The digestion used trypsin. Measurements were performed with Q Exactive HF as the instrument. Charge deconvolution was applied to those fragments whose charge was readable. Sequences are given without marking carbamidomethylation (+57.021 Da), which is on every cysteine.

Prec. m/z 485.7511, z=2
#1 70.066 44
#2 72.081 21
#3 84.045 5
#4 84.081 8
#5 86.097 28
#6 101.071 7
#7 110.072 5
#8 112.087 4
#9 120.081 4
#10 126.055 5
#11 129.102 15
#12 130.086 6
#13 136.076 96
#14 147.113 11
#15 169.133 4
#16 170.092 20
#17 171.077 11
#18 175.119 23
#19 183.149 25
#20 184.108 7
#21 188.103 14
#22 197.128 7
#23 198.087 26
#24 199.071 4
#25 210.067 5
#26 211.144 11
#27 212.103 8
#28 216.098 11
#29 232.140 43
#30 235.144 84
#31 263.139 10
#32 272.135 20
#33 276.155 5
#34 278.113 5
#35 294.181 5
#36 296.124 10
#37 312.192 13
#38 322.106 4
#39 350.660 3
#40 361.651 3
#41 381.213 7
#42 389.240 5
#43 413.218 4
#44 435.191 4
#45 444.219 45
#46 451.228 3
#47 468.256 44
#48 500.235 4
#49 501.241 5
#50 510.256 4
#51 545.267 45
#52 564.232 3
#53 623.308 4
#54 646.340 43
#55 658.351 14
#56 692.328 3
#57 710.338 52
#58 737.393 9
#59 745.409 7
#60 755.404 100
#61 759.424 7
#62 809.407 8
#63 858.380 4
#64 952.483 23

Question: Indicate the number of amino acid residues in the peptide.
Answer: Residue count: 9.

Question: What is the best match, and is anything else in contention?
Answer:
- QSPITPDGR (high, 99%)

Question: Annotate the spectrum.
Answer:
- 175.119: y1
- 232.140: y2
- 444.219: y4
- 545.267: y5
- 658.351: y6
- 755.404: y7
- 216.098: b2
- 737.393: y7-H2O
- 198.087: b2-H2O
- 199.071: b2-NH3
- 296.124: b3-NH3
- 510.256: b5-NH3
- 101.071: a1
- 188.103: a2
- 294.181: int PIT-H2O
- 312.192: int PIT
- 70.066: imm. P
- 84.045: imm. Q-NH3
- 86.097: imm. L/I
- 112.087: imm. R-NH3

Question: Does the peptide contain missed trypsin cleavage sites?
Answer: No, none.

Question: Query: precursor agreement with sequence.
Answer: With a calculated m/z of 485.7513, the error comes to -0.3 ppm.